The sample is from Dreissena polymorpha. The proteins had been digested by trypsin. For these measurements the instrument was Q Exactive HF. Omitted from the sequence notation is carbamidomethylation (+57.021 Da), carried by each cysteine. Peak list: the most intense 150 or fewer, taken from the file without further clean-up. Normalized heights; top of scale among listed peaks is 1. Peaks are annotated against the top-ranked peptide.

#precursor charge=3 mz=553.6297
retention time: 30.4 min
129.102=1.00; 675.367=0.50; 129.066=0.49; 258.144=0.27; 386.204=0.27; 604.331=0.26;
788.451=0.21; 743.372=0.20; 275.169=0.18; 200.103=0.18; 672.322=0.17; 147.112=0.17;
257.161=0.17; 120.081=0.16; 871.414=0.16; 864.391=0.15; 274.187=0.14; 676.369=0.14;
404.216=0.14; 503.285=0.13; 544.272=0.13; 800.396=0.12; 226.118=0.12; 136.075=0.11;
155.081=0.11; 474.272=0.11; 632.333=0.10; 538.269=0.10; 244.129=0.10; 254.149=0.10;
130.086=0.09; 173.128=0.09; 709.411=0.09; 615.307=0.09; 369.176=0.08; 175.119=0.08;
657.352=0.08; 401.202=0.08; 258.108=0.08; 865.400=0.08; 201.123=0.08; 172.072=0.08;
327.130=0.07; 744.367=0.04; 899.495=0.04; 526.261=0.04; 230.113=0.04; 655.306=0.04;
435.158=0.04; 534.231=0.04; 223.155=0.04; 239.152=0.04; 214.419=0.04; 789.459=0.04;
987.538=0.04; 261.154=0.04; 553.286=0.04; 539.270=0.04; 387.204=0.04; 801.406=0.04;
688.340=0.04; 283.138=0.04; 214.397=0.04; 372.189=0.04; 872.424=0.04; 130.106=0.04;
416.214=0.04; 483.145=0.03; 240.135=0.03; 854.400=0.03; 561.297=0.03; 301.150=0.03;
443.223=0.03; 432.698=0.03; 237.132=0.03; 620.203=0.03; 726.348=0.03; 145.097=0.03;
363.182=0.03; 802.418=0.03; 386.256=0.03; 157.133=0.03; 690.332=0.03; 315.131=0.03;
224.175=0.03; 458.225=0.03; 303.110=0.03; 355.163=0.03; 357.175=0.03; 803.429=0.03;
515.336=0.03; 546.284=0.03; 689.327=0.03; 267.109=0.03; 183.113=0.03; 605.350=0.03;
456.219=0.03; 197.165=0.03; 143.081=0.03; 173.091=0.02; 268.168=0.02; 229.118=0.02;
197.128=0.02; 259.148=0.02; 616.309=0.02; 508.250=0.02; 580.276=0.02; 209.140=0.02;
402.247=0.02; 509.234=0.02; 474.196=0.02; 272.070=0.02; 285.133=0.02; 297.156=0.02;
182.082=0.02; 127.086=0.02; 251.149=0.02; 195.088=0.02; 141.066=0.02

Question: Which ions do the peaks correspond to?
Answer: 129.102 y1-H2O | 675.367 y6 | 129.066 b2 | 258.144 y2-NH3 | 386.204 y3-H2O | 604.331 y5 | 788.451 y7 | 743.372 b8 | 275.169 y2 | 200.103 b3 | 672.322 b7 | 147.112 y1 | 257.161 y2-H2O | 871.414 b9 | 676.369 y6 isotope | 404.216 y3 | 503.285 y4 | 544.272 b6 | 155.081 internal AT-H2O | 244.129 internal DK | 130.086 y1-NH3 | 173.128 internal TV-CO | 657.352 y6-H2O | 401.202 internal ATVE | 258.108 internal EQ | 201.123 internal TV | 899.495 y8-NH3 | 526.261 b6-H2O | 230.113 internal TQ | 655.306 b7-NH3 | 789.459 y7 isotope | 987.538 y9 | 387.204 y3-H2O isotope | 283.138 internal TQA-H2O | 372.189 b8++ | 872.424 b9 isotope | 130.106 y1-H2O isotope | 416.214 internal ADKT | 854.400 b9-NH3 | 301.150 internal TQA | 443.223 b5 | 726.348 b8-NH3 | 145.097 internal AT-CO | 363.182 b8-H2O++ | 315.131 b4 | 458.225 internal TVEQ | 357.175 internal VEQ | 183.113 internal TV-H2O | 143.081 internal AA | 173.091 internal AT | 229.118 internal VE | 259.148 y2-NH3 isotope

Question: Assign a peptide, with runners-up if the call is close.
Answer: {"GAADKTQAQIATVEQK": "near certain, 99%"}

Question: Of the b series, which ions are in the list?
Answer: b2, b3, b4, b5, b6, b7, b8 and b9.

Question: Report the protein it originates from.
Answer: C1q domain-containing protein (DPMN_185271, A0A9D4DLV8), residues 52 to 67.

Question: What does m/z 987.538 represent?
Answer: The peak at m/z 987.538 is the ion y9, which here means the last 9 residues (AQIATVEQK), charge 1+.